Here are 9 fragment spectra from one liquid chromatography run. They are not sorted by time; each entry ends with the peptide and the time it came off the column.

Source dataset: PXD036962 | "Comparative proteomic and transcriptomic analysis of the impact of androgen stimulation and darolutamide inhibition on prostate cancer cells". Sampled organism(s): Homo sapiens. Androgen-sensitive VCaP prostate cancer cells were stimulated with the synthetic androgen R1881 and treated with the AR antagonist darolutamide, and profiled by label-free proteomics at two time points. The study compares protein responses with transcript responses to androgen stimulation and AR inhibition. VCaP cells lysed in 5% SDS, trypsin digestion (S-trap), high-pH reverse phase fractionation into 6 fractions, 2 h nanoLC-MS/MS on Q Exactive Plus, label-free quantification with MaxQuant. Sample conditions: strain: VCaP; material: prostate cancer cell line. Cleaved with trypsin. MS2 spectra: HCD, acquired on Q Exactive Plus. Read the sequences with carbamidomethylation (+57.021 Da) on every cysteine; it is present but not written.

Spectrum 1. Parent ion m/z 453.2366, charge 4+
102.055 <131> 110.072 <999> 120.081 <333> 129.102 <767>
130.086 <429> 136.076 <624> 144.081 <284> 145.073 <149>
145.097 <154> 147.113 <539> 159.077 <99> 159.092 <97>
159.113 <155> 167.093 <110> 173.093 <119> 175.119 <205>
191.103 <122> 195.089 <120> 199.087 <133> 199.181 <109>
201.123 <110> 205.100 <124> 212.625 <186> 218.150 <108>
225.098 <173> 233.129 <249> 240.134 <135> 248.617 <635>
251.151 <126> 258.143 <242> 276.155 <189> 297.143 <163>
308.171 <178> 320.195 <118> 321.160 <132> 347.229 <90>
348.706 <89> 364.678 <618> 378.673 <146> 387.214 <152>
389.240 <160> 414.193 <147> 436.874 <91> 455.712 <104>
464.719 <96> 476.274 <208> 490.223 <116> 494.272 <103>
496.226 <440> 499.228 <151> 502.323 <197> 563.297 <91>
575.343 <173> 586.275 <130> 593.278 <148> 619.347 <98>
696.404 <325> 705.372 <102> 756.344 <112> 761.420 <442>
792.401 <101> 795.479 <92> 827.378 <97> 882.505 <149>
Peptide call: SHRDPYATSVGHLIEK [0.99]
Fragment matches: 110.072 = imm. H, 129.102 = y1-H2O, 248.617 = b4 2+, 136.076 = imm. Y, 147.113 = y1, 496.226 = b4, 130.086 = y1-NH3, 696.404 = y6, 258.143 = y2-H2O, 502.323 = y4, 276.155 = y2, 308.171 = int GHL, 225.098 = b2, 297.143 = b5 2+, 389.240 = y3, 145.097 = int AT-CO, 499.228 = b9-H2O 2+, 882.505 = y8, 593.278 = b5, 414.193 = b7 2+, 378.673 = b6 2+, 102.055 = imm. E, 586.275 = b11 2+, 251.151 = int HL, 191.103 = b3 2+, 195.089 = int GH, 173.093 = int AT, 320.195 = y5 2+, 756.344 = b6, 167.093 = int GH-CO, 455.712 = b8-H2O 2+, 827.378 = b7, 464.719 = b8 2+, 795.479 = y7, 436.874 = b12 3+, 348.706 = y6 2+
Retention time: 40.5 min

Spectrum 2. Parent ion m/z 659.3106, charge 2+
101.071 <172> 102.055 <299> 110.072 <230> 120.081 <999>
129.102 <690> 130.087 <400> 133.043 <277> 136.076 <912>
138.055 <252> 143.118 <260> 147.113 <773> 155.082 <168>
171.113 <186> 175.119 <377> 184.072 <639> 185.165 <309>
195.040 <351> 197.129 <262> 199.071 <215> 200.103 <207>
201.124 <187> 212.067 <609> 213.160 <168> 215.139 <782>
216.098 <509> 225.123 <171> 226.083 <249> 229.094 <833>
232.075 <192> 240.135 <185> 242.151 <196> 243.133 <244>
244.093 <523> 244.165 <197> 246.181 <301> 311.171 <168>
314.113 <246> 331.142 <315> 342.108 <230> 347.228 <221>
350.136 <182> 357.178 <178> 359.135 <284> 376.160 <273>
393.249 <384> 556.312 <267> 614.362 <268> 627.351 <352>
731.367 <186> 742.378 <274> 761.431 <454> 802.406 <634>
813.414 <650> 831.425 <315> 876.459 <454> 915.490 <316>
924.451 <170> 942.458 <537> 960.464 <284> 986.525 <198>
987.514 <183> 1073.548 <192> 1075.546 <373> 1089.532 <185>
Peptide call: NNFEADAYFVK [0.99]
Fragment matches: 120.081 = imm. F, 136.076 = imm. Y, 229.094 = b2, 147.113 = y1, 129.102 = y1-H2O, 813.414 = y7, 212.067 = b2-NH3, 942.458 = y8, 130.087 = y1-NH3, 393.249 = y3, 627.351 = y5, 246.181 = y2, 102.055 = imm. E, 359.135 = b3-NH3, 742.378 = y6, 376.160 = b3, 556.312 = y4, 1089.532 = y9, 350.136 = int DAY, 924.451 = y8-H2O
Retention time: 61.4 min

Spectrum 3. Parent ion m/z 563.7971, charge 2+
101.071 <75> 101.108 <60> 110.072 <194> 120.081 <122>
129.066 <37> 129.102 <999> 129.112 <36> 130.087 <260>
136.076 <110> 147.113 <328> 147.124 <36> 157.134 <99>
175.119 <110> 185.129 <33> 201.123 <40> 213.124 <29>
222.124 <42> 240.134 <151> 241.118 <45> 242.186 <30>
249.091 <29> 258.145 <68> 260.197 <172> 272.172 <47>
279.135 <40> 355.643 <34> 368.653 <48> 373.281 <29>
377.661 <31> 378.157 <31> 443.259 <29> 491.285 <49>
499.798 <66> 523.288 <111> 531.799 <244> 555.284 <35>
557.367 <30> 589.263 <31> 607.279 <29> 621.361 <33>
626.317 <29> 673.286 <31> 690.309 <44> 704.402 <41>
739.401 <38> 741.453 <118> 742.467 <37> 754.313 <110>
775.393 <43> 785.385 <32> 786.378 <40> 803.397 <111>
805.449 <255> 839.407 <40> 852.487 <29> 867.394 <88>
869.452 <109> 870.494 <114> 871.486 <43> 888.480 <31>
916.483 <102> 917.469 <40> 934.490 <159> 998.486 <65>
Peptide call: KETM(+15.99)TM(+15.99)ILK [0.99]
Fragment matches: 129.102 = y1-H2O, 147.113 = y1, 130.087 = y1-NH3, 805.449 = y7-CH4SO, 531.799 = precursor-CH4SO 2+, 260.197 = y2, 934.490 = y8-CH4SO, 240.134 = b2-H2O, 803.397 = b7-CH4SO, 754.313 = b6, 869.452 = y7, 916.483 = b8-CH4SO, 867.394 = b7, 258.145 = b2, 998.486 = y8, 101.108 = a1, 368.653 = b6-H2O 2+, 241.118 = b2-NH3, 690.309 = b6-CH4SO, 704.402 = y6-CH4SO, 555.284 = precursor-NH3 2+, 621.361 = y5, 377.661 = b6 2+, 589.263 = b5-H2O, 242.186 = y2-H2O, 557.367 = y5-CH4SO, 373.281 = y3, 607.279 = b5
Retention time: 27.1 min

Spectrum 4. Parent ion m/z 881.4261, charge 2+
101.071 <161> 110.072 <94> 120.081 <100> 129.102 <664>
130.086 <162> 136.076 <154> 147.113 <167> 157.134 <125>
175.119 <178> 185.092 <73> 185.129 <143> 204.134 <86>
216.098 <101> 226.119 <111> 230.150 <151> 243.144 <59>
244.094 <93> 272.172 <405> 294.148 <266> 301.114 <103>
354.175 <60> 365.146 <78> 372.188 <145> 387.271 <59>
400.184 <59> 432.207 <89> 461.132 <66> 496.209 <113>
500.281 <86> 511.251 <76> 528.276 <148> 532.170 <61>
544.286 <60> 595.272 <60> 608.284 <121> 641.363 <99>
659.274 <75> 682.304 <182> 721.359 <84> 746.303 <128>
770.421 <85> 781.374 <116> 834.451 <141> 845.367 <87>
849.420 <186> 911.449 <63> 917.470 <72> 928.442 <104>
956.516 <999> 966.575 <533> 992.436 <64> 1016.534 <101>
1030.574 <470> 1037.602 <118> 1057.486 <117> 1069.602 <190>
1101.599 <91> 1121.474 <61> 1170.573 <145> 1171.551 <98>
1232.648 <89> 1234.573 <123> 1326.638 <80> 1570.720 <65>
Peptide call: KNEGVIEFVSYSDM(+15.99)K [0.99]
Fragment matches: 129.102 = y1-H2O, 294.148 = y2, 849.420 = precursor-CH4SO 2+, 682.304 = y6-CH4SO, 147.113 = y1, 130.086 = y1-NH3, 136.076 = imm. Y, 230.150 = y2-CH4SO, 528.276 = b5, 372.188 = b3, 1170.573 = y10-CH4SO, 746.303 = y6, 1234.573 = y10, 1057.486 = y9-CH4SO, 781.374 = y7-CH4SO, 496.209 = y4, 226.119 = b2-NH3, 928.442 = y8-CH4SO, 301.114 = int NEG, 1016.534 = b9, 120.081 = imm. F, 641.363 = b6, 432.207 = y4-CH4SO, 845.367 = y7, 500.281 = a5, 511.251 = b5-NH3, 659.274 = y5, 917.470 = b8, 992.436 = y8, 1121.474 = y9, 595.272 = y5-CH4SO, 354.175 = b3-H2O, 400.184 = int NEGV, 243.144 = b2
Retention time: 57.6 min

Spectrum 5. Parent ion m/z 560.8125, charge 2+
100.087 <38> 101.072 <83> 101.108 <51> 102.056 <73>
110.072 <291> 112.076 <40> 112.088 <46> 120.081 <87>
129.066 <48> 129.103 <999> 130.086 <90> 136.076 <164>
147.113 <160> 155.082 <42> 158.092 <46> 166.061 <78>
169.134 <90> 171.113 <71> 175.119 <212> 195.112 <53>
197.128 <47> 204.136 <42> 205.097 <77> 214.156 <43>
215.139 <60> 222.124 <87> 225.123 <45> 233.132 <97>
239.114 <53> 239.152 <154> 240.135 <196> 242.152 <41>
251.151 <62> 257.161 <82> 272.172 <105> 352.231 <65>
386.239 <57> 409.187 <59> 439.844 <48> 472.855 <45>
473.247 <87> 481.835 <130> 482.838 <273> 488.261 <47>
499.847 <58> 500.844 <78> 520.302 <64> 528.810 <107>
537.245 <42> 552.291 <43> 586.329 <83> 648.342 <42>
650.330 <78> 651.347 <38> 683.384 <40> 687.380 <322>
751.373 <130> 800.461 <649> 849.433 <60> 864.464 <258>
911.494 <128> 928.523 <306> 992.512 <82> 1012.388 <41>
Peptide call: KQLTLQSM(+15.99)R [0.99]
Fragment matches: 800.461 = y7-CH4SO, 687.380 = y6-CH4SO, 928.523 = y8-CH4SO, 864.464 = y7, 175.119 = y1, 240.135 = b2-NH3, 239.152 = b2-H2O, 751.373 = y6, 528.810 = precursor-CH4SO 2+, 473.247 = y4-CH4SO, 586.329 = y5-CH4SO, 101.072 = imm. Q, 257.161 = b2, 992.512 = y8, 650.330 = y5, 352.231 = b3-H2O, 409.187 = y3, 101.108 = a1, 158.092 = y1-NH3, 112.088 = imm. R-NH3, 552.291 = precursor-NH3 2+, 537.245 = y4
Retention time: 25.5 min

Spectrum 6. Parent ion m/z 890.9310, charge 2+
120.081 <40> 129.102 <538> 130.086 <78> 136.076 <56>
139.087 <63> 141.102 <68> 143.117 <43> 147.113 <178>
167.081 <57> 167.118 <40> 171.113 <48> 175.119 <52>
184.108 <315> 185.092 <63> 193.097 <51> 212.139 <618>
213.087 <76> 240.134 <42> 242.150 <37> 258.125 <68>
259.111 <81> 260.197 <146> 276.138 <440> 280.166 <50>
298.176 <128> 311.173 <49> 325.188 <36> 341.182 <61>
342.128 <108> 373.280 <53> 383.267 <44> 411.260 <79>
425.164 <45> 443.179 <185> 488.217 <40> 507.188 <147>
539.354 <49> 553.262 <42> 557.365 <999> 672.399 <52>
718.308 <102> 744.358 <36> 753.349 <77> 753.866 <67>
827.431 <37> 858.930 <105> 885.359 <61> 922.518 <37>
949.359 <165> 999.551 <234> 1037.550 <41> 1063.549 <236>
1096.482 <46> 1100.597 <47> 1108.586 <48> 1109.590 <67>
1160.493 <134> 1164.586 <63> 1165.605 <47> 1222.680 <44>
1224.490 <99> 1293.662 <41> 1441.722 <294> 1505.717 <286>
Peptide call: M(+15.99)KPDETPM(+15.99)FDPSLLK [0.99]
Fragment matches: 557.365 = y5, 212.139 = b2-CH4SO, 129.102 = y1-H2O, 276.138 = b2, 1441.722 = y13-CH4SO, 1505.717 = y13, 1063.549 = y9, 999.551 = y9-CH4SO, 443.179 = int PDET, 147.113 = y1, 507.188 = int PM(+15.99)FD, 260.197 = y2, 1160.493 = b10-CH4SO, 298.176 = int PSL, 342.128 = int PDE, 858.930 = precursor-CH4SO 2+, 718.308 = b6, 1224.490 = b10, 259.111 = b2-NH3, 411.260 = int PSLL, 130.086 = y1-NH3, 213.087 = int PD, 258.125 = b2-H2O, 1164.586 = y10, 185.092 = int PS, 341.182 = int KPD, 167.081 = int PS-H2O, 373.280 = y3, 280.166 = int PSL-H2O, 539.354 = y5-H2O, 1100.597 = y10-CH4SO, 553.262 = b5-CH4SO, 488.217 = b4, 120.081 = imm. F, 744.358 = y13-H2O 2+
Retention time: 59.6 min

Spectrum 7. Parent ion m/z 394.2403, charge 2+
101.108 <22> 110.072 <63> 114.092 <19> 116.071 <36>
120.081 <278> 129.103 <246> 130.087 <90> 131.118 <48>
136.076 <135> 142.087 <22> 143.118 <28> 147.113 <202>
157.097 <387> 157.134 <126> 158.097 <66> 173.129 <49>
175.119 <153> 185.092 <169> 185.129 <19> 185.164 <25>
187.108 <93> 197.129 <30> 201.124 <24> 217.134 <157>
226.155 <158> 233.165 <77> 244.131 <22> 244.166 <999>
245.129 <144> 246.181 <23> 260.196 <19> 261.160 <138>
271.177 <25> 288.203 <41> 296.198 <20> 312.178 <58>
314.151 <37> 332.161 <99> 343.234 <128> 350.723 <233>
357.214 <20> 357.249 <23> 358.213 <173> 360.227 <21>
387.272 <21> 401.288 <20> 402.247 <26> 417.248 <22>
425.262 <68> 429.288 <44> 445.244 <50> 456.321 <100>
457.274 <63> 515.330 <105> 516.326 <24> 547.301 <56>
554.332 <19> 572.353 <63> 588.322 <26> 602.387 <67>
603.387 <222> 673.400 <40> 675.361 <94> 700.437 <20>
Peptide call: SPFLVPK [0.99]
Fragment matches: 244.166 = y2, 157.097 = a2, 120.081 = imm. F, 129.103 = y1-H2O, 350.723 = y6 2+, 603.387 = y5, 147.113 = y1, 358.213 = int PFL, 185.092 = b2, 226.155 = y2-H2O, 217.134 = int PF-CO, 245.129 = int PF, 261.160 = int FL, 343.234 = y3, 456.321 = y4, 332.161 = b3, 130.087 = y1-NH3, 233.165 = int FL-CO, 445.244 = b4, 314.151 = b3-H2O, 197.129 = int VP, 417.248 = a4, 101.108 = imm. K, 360.227 = int FLV, 700.437 = y6, 554.332 = int PFLVP
Retention time: 51.8 min

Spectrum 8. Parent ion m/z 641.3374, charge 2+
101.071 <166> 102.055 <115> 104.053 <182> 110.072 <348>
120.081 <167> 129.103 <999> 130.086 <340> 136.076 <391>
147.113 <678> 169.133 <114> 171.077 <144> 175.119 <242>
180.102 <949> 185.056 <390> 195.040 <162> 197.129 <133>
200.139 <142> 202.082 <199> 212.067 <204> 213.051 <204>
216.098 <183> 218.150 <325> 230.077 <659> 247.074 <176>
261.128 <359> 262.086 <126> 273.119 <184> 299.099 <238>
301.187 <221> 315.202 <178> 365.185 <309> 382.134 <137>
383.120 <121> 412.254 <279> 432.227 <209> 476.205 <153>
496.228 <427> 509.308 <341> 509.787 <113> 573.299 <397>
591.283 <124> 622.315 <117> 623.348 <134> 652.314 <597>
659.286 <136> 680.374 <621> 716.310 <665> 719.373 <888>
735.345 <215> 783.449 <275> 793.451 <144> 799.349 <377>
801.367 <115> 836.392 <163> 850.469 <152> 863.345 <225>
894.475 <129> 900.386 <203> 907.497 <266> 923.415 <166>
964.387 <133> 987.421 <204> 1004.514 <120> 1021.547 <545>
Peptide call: IM(+15.99)NGGIGGGPPPAK [0.99]
Fragment matches: 129.103 = y1-H2O, 147.113 = y1, 680.374 = y8, 1021.547 = y12, 261.128 = b2, 509.308 = y5, 130.086 = y1-NH3, 218.150 = y2, 412.254 = y4, 907.497 = y11, 104.053 = imm. M, 315.202 = y3, 850.469 = y10, 793.451 = y9, 200.139 = y2-H2O, 623.348 = y7, 197.129 = b2-CH4SO, 1004.514 = y12-NH3
Apparently also in the isolation window: DNSTM(+15.99)GYMM(+15.99)AK, charge 2, m/z 640.75; its peaks: 230.077 = b2, 365.185 = y3, 496.228 = y4, 659.286 = y5, 716.310 = y6, 863.345 = y7, 964.387 = y8
Retention time: 29.9 min

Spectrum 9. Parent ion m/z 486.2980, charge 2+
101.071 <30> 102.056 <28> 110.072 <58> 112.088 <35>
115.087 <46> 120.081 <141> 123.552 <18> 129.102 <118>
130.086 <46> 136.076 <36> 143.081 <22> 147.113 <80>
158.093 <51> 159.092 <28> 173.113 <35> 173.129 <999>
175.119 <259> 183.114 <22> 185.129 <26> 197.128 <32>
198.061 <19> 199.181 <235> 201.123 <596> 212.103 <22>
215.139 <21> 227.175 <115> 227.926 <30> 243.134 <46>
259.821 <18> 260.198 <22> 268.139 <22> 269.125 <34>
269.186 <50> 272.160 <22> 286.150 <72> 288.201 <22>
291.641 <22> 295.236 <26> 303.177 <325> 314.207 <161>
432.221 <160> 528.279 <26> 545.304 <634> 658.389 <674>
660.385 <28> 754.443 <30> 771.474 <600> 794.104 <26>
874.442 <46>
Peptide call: SLLLLEQR [0.99]
Fragment matches: 173.129 = a2, 658.389 = y5, 545.304 = y4, 771.474 = y6, 201.123 = b2, 303.177 = y2, 175.119 = y1, 199.181 = int LL-CO, 314.207 = b3, 432.221 = y3, 227.175 = int LL, 286.150 = y2-NH3, 158.093 = y1-NH3, 243.134 = int LE, 112.088 = imm. R-NH3, 754.443 = y6-NH3, 101.071 = imm. Q, 102.056 = imm. E, 528.279 = y4-NH3, 183.114 = b2-H2O, 215.139 = int LE-CO
Retention time: 65.8 min